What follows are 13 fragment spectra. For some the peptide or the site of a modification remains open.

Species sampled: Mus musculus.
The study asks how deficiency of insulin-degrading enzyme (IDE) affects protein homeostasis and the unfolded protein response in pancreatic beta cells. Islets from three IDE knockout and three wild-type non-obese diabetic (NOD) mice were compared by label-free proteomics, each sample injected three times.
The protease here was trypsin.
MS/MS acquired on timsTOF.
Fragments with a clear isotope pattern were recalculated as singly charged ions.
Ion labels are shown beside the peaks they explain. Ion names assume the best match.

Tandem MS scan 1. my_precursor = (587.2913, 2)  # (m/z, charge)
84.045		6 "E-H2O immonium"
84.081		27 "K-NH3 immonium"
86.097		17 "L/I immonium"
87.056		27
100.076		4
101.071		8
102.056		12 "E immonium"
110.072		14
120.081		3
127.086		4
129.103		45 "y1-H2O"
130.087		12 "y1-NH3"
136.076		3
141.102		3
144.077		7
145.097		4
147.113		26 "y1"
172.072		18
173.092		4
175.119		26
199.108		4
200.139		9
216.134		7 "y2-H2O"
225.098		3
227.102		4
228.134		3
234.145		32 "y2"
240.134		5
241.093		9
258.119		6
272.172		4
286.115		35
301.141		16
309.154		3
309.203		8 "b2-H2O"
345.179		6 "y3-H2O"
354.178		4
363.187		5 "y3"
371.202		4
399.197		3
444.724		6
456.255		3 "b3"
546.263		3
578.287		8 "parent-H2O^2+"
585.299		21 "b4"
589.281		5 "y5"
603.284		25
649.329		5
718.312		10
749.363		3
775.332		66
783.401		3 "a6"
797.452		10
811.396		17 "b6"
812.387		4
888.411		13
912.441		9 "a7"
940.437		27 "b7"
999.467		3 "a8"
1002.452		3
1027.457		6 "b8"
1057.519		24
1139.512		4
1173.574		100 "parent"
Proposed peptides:
  (+57.02)-RLEEPEESK (moderate, 65%)

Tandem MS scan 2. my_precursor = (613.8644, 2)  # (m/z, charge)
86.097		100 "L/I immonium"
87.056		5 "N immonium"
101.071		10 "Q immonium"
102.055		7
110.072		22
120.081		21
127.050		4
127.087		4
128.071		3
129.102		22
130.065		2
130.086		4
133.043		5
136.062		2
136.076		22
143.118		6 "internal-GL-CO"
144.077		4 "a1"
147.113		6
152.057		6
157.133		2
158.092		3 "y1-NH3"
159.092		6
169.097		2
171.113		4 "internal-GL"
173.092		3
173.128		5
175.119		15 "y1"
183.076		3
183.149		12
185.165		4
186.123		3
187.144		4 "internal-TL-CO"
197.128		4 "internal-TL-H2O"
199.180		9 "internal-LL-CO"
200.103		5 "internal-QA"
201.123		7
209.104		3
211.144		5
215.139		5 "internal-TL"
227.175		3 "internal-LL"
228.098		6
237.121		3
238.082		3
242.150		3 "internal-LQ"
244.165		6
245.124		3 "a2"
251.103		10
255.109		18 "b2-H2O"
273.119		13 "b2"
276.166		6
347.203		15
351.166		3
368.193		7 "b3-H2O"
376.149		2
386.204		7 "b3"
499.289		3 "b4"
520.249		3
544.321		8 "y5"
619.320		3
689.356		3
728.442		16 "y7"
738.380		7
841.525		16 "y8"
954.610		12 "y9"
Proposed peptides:
  (+57.02)-NTLLIAGLQAR (moderate, 70%)

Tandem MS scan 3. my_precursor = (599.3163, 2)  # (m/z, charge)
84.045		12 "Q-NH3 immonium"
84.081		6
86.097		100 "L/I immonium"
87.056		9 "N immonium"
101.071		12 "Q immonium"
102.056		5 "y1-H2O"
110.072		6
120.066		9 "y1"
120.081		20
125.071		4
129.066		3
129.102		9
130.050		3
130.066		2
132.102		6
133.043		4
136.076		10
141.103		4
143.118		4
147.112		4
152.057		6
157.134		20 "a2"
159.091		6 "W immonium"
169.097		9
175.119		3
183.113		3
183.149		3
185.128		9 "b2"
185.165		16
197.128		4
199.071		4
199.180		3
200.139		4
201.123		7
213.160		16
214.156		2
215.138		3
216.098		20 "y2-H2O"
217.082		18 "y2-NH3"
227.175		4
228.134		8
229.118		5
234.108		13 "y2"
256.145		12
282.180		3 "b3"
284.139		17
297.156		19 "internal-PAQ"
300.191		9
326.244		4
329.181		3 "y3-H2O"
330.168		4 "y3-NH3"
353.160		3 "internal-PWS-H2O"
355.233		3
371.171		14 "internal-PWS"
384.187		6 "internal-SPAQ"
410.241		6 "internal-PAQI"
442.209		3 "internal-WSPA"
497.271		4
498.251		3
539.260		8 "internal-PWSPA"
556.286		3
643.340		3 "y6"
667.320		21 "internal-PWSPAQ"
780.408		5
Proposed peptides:
  ALPWSPAQINT (very strong, 99%)

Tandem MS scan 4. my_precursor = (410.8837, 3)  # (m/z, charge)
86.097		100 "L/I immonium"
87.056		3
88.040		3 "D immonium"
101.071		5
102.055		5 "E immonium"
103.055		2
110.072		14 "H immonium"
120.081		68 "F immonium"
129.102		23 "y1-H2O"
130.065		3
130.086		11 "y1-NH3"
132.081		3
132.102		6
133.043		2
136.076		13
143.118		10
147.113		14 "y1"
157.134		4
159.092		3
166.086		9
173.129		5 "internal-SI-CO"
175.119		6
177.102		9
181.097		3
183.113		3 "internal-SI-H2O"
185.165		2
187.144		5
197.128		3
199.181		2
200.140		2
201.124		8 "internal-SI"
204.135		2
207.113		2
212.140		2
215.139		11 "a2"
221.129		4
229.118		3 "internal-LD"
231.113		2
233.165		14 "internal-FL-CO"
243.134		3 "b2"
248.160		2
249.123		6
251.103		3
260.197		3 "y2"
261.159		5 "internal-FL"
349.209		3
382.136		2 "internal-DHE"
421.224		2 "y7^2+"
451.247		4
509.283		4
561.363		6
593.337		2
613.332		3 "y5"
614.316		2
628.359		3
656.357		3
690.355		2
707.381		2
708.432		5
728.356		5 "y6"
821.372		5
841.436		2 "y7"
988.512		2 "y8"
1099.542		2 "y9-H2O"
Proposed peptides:
  LEFLDHESIK (strong, 90%)

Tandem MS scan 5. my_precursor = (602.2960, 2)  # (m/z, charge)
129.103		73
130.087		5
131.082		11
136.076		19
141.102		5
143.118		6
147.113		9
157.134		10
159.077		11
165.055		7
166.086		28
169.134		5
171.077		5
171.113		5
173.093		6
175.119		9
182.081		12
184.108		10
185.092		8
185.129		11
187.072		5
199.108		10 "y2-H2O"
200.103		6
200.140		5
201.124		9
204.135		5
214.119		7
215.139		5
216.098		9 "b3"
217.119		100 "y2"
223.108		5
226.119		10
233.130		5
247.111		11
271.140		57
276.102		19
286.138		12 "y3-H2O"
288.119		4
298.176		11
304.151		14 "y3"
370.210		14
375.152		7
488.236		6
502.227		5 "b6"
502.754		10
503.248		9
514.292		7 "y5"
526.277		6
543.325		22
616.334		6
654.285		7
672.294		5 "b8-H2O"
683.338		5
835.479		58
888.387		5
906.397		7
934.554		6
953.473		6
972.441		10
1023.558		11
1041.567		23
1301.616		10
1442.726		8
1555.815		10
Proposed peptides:
  SGAQASSTPLSPT (strong, 90%)

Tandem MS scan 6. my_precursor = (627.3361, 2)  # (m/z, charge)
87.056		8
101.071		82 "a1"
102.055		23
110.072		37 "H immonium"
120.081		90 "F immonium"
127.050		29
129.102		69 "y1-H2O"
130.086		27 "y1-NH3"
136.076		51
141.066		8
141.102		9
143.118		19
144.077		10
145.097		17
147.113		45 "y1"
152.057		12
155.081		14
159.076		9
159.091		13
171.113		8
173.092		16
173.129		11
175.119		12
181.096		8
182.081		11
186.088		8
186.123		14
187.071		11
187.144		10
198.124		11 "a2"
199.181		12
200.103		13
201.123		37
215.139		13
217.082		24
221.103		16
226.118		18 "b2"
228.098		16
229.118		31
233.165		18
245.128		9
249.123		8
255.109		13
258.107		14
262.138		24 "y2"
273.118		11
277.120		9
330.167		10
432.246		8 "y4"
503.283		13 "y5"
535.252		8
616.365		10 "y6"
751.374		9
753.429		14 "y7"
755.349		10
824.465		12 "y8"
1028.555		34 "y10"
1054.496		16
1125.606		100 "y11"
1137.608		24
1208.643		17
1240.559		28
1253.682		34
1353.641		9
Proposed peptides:
  (+57.02)-APGFAHLAGLDK (strong, 85%)

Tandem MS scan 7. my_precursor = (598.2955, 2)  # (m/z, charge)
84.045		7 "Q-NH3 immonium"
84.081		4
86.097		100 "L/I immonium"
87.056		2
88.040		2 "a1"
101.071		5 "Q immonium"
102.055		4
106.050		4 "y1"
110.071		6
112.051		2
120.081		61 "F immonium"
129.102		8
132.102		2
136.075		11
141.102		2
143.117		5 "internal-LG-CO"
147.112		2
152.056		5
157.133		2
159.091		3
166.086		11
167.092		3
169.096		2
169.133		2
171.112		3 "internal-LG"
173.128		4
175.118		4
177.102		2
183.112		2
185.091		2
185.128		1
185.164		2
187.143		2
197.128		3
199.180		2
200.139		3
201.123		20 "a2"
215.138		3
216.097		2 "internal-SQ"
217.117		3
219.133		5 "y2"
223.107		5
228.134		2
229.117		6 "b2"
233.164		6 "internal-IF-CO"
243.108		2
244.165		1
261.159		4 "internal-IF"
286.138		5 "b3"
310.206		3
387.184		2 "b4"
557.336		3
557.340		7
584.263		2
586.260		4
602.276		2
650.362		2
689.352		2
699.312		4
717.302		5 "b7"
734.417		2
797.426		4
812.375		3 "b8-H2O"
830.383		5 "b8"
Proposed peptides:
  DLGTDSQIFIS (strong, 85%)

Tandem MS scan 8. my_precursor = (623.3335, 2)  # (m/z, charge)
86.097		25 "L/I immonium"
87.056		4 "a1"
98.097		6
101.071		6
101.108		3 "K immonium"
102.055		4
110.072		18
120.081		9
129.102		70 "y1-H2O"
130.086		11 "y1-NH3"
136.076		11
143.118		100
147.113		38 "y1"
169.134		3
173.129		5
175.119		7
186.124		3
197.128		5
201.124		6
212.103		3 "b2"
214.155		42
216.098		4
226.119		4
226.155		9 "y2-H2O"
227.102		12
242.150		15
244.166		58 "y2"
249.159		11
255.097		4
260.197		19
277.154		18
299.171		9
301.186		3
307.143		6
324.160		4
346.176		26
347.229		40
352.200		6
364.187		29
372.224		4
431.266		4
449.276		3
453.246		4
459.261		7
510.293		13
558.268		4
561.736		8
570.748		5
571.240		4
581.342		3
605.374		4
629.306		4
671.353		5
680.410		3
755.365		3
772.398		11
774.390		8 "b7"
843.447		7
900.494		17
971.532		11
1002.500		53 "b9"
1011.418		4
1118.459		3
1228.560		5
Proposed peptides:
  (+57.02)-GPPPRPDLDPK (very weak, 35%)

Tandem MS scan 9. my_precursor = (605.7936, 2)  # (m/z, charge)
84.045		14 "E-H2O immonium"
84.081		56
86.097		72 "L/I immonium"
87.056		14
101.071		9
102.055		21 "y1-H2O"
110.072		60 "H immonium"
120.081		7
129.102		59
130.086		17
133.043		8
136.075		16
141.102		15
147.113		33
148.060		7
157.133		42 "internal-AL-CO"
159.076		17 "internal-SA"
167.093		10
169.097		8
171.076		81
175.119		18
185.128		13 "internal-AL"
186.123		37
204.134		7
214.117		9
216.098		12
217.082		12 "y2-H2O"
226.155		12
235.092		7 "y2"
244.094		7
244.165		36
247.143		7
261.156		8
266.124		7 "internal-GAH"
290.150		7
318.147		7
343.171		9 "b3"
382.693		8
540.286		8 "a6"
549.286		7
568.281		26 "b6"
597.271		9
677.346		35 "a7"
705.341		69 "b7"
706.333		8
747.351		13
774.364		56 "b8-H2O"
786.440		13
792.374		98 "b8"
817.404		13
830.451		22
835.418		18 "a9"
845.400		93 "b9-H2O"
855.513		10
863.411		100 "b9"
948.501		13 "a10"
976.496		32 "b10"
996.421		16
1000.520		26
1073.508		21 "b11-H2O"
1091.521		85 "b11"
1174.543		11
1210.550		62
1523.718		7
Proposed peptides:
  GREPGAHSALDT (very strong, 99%)

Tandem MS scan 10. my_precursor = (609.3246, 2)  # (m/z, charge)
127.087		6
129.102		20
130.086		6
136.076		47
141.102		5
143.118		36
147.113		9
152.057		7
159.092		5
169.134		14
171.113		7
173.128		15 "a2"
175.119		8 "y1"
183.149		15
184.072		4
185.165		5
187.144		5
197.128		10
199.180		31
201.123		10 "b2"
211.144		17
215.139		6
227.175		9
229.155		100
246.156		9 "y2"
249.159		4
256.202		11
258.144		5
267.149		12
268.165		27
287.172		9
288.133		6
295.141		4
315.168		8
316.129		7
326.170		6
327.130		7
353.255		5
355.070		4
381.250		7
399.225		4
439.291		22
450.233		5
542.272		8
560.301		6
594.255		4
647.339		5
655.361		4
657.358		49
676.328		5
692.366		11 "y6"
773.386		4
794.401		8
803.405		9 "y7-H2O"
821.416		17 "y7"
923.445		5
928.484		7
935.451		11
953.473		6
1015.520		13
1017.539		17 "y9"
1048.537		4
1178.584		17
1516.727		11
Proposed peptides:
  SLPVEFAIDAR (weak, 60%)

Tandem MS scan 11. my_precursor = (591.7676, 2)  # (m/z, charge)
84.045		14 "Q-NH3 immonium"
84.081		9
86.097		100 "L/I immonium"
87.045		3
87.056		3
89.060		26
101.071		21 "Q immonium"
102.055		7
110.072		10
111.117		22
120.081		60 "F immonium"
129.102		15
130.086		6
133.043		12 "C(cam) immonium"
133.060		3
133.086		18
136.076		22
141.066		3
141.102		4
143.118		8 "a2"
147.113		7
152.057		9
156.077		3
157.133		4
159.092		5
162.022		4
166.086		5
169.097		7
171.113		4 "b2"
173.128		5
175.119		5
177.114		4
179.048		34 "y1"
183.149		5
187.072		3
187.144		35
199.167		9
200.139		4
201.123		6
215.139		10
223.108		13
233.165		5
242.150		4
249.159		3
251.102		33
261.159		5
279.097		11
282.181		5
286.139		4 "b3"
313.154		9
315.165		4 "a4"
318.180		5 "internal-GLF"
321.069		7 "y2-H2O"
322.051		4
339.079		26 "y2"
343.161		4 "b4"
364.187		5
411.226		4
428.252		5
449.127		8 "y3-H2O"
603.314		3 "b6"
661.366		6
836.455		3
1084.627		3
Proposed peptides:
  LGDGLFLQC(+57.02)C(+57.02) (strong, 90%)

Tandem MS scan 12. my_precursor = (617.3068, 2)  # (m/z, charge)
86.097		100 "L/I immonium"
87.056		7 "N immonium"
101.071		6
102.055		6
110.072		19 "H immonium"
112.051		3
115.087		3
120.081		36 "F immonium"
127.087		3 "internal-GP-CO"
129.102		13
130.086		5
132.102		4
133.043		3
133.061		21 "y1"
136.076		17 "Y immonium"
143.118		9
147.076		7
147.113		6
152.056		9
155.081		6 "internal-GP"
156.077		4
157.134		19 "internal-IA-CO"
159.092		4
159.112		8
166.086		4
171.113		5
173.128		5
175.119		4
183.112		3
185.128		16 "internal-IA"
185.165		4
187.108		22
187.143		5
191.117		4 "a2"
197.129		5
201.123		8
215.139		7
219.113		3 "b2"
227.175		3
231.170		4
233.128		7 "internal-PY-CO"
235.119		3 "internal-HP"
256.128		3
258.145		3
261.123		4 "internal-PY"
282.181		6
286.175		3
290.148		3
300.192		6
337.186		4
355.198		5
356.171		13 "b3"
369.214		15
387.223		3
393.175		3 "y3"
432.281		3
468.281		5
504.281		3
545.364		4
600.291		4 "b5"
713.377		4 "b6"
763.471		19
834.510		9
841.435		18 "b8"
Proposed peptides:
  AFHPFIAGPYN (weak, 55%)

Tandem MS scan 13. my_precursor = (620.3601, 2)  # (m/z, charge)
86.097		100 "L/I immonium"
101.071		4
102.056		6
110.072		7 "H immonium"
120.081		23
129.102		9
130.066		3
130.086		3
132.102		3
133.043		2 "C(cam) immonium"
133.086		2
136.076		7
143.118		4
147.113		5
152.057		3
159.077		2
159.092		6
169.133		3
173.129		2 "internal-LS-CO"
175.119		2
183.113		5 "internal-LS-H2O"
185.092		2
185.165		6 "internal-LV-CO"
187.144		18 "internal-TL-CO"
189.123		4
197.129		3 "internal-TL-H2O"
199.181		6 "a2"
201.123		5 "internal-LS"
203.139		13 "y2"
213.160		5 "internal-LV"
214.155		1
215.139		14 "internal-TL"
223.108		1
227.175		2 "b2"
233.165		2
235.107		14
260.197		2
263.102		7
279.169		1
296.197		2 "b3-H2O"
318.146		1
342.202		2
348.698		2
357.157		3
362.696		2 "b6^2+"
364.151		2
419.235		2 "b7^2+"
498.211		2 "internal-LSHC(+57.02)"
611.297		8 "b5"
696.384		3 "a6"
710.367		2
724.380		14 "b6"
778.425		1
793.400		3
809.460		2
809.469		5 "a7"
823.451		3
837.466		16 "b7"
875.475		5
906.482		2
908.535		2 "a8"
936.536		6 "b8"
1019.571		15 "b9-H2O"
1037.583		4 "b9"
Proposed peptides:
  LLSHC(+57.02)LLVTLA (very strong, 99%)